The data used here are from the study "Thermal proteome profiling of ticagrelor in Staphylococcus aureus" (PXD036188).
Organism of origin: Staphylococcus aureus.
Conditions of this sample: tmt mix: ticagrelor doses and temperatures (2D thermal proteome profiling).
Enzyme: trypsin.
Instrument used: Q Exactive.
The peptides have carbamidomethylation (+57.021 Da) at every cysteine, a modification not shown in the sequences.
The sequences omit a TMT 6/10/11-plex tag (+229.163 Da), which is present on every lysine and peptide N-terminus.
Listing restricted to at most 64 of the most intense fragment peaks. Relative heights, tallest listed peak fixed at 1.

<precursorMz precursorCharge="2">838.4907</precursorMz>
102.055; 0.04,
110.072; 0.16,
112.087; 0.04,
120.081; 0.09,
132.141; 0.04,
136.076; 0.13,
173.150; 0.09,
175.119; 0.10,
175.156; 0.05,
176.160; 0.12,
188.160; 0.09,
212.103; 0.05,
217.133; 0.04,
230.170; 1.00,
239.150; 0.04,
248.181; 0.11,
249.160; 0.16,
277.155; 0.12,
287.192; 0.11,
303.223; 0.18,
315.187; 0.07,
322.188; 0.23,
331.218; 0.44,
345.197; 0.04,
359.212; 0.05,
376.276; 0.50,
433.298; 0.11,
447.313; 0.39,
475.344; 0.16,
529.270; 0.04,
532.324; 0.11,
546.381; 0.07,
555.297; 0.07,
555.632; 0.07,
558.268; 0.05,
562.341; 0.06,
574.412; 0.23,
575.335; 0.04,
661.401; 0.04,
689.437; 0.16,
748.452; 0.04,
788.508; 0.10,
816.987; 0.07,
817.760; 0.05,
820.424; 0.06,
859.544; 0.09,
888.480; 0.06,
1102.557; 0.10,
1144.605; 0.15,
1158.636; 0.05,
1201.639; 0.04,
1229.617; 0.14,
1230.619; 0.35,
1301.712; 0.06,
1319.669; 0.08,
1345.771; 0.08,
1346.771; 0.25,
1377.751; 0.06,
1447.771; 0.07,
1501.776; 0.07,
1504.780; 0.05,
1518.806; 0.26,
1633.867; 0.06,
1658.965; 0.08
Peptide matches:
1. TPFNQAVDVVK 99%
Theoretical neutral mass: 1674.9711 Da
Share of listed intensity explained: 40%
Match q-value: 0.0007
Order not shown by the fragments: P2-F3, N4-Q5
Fragment ions: 376.276 is y1, 475.344 is y2, 574.412 is y3, 689.437 is y4, 788.508 is y5, 859.544 is y6, 1345.771 is y10, 331.218 is b1, 575.335 is b3, 888.480 is b6, 1201.639 is b9, 303.223 is a1, 558.268 is internal PFNQA, 120.081 is immonium F, 230.170 is whole tag